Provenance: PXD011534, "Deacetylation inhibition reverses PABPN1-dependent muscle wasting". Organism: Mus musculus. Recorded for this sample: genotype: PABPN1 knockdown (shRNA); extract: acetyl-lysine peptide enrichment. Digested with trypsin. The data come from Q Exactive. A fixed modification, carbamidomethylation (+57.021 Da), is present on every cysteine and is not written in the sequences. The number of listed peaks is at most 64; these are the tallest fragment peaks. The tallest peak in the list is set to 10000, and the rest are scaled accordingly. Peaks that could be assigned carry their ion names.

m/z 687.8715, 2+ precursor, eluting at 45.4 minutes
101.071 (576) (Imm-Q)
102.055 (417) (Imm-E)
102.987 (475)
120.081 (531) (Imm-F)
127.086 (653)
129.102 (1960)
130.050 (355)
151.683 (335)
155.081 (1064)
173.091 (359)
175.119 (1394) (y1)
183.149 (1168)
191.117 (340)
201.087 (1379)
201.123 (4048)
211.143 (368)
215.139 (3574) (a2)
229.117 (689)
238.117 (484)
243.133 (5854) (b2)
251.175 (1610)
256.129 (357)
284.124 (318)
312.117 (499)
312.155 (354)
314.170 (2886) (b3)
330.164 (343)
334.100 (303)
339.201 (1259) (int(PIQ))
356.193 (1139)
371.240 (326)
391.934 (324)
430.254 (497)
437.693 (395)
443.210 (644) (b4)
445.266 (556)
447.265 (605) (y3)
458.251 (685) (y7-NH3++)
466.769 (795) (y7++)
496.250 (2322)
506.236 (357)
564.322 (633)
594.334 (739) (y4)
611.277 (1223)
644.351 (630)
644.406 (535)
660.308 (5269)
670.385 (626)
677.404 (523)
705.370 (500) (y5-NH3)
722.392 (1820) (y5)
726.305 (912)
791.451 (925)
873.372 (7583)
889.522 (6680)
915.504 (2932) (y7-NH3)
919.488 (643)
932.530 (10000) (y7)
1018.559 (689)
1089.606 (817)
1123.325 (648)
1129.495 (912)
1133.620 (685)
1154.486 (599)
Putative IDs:
- IEAEPIQFTK[+43.0058]R (highly likely, 90%)
Modified residues: carbamylation on K10; Monoisotopic mass: 1373.7303 Da; Protein: Titin (Ttn, A2ASS6); Position in protein: 9717-9727